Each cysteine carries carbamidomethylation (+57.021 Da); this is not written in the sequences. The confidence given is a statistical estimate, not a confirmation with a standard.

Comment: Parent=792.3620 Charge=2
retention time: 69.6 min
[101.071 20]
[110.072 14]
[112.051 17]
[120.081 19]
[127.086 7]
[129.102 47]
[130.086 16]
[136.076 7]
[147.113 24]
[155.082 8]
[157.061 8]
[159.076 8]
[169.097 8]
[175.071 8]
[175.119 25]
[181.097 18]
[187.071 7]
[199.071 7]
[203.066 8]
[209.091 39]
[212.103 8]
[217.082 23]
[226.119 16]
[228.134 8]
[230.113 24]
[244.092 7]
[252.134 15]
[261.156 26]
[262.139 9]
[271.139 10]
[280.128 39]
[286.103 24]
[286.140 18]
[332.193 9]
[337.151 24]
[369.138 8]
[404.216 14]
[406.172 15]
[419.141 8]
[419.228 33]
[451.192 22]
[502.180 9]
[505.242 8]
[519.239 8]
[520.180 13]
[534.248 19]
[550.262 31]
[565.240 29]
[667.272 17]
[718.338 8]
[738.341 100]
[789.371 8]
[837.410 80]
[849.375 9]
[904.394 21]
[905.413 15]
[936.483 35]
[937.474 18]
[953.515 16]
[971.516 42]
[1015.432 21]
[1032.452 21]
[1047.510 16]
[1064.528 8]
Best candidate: DSTDTQVVGFDSAGGK, 99%
Modified residues: none
Backbone bonds with an ion: 11 of 15
Residues whose order the peaks leave open: D1-S2, T3-D4, G9-F10
Labelled peaks: 738.341 [y8] | 837.410 [y9] | 129.102 [y1-H2O] | 936.483 [y10] | 419.228 [y5] | 261.156 [y3] | 147.113 [y1] | 286.103 [b3-H2O] | 101.071 [imm. Q] | 120.081 [imm. F] | 534.248 [y6] | 130.086 [y1-NH3] | 1047.510 [y11-NH3] | 332.193 [y4] | 502.180 [b5-H2O] | 419.141 [b4] | 175.071 [a2] | 203.066 [b2] | 1064.528 [y11]

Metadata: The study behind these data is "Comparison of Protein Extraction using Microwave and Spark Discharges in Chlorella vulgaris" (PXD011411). The sample analysed here came from Chlorella vulgaris. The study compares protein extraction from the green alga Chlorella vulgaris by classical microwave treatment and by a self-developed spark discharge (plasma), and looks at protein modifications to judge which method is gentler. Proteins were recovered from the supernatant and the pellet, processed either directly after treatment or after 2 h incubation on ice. Pellets bead-homogenised in TRIS/NaCl/TCEP buffer with CHAPS rinse; acetone precipitation, TCEP reduction, iodoacetamide alkylation, trypsin digestion, C18 stage-tip desalting; nano-LC reversed-phase C18 245 min gradient on Q Exactive, DDA Top10 HCD, label-free. Sample details: material: whole cells; treatment: spark discharge; extract: pellet; time: directly processed. Enzyme: trypsin. The instrument in this experiment was Q Exactive; ions were fragmented by HCD.